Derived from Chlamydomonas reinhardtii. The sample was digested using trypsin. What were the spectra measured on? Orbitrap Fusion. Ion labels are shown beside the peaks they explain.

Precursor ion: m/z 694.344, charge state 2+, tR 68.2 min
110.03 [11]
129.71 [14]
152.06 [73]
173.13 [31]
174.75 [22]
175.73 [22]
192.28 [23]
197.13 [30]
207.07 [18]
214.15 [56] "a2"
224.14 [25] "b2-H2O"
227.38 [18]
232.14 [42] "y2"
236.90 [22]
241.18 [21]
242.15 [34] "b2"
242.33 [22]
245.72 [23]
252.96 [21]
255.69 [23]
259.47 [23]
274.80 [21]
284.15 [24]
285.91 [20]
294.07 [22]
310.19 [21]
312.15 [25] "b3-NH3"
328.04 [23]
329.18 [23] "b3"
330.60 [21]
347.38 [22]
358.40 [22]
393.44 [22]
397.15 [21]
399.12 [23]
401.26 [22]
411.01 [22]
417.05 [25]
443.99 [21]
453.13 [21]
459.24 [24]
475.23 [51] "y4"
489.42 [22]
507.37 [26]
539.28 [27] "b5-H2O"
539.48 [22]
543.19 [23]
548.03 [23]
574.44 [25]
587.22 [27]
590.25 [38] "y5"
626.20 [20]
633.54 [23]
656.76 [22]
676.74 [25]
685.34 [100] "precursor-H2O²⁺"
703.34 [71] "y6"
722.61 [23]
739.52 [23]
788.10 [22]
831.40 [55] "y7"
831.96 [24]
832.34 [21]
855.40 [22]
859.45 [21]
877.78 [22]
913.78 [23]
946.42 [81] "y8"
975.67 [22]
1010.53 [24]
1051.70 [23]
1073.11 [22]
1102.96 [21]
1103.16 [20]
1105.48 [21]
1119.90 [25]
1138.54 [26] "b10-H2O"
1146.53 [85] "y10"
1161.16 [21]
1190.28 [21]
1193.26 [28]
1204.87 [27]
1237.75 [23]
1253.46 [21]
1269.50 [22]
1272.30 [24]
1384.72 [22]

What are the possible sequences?
QLSIDQLDNEGR
Probability: 0.99
Other candidates: none in contention

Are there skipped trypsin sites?
Missed cleavages: none.

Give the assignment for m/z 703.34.
At m/z 703.34 the ion is y6, which denotes the last 6 residues (LDNEGR), charge 1+.

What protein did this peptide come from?
Serine/threonine-protein phosphatase (CHLRE_01g050850v5, A0A2K3E839), residues 483 to 494.